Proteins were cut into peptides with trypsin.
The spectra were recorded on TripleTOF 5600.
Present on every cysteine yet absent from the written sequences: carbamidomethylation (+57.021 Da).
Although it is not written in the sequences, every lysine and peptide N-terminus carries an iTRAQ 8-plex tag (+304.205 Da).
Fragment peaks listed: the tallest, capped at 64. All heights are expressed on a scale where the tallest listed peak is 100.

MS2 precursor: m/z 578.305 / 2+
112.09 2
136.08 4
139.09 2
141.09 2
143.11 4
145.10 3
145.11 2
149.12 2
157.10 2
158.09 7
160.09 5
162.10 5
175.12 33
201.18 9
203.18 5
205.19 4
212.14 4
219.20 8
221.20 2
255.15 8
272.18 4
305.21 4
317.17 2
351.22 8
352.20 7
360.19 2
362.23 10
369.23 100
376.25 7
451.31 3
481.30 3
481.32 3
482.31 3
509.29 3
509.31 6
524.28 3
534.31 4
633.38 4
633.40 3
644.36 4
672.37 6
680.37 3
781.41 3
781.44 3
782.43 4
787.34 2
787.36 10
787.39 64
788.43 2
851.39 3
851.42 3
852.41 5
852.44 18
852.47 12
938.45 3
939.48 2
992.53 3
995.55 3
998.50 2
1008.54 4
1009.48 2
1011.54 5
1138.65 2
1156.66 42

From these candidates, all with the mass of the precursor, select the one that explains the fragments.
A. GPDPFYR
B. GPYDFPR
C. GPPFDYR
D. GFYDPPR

Best fit: D
Matching the b and y ions to the spectrum gives 2 for A, 3 for B, 2 for C and 7 for D.

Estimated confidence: strong, 95%
Annotated peaks:
imm. R-NH3 112.09
y1-NH3 158.09
y1 175.12
y2-NH3 255.15
y2 272.18
whole tag 305.21
y3-H2O 351.22
b1 362.23
y3 369.23
b2 509.31
a3 644.36
b3 672.37
b4 787.39